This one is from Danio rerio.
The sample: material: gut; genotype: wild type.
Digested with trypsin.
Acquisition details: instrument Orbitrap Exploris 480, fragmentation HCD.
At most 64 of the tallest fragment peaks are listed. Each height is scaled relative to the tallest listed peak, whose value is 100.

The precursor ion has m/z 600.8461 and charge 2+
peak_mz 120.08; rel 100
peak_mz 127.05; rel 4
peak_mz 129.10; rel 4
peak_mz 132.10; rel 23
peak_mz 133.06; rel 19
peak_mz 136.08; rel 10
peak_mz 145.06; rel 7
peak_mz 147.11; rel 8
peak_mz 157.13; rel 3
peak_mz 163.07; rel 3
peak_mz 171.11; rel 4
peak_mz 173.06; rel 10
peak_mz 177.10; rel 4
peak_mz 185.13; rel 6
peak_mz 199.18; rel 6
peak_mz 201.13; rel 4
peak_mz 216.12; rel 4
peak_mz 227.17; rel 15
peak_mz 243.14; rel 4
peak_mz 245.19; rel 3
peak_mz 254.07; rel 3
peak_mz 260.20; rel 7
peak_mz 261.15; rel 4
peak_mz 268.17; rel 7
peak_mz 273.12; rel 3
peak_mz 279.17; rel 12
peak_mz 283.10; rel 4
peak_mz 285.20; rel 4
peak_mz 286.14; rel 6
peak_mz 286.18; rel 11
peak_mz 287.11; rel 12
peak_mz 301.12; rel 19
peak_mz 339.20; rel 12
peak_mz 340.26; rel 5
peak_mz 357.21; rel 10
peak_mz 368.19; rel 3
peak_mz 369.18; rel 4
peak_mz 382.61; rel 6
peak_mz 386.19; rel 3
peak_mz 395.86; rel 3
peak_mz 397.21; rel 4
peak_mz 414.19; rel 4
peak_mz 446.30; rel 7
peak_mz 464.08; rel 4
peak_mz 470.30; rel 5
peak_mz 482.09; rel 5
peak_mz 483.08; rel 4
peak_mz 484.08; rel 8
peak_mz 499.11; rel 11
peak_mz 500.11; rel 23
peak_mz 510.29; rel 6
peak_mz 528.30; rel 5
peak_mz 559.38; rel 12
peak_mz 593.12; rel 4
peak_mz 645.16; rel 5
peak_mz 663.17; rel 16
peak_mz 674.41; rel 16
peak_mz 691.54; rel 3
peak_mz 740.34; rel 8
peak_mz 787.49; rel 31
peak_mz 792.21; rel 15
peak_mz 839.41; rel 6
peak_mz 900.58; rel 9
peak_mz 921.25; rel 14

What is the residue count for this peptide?
11 residues.

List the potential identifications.
- GDQILDLSVIK 0.99

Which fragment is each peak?
129.10 y1-H2O, 145.06 a2, 147.11 y1, 173.06 b2, 260.20 y2, 273.12 a3, 283.10 b3-H2O, 301.12 b3, 414.19 b4, 446.30 y4, 559.38 y5, 674.41 y6, 787.49 y7, 900.58 y8

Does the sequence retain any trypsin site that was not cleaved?
It has none.

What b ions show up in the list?
b2, b3 and b4.

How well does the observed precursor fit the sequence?
The expected m/z is 600.8454, making the error +1.2 ppm.

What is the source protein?
Fumarylacetoacetase isoform X1 (fah, A0AC58FY41), residues 38 to 48.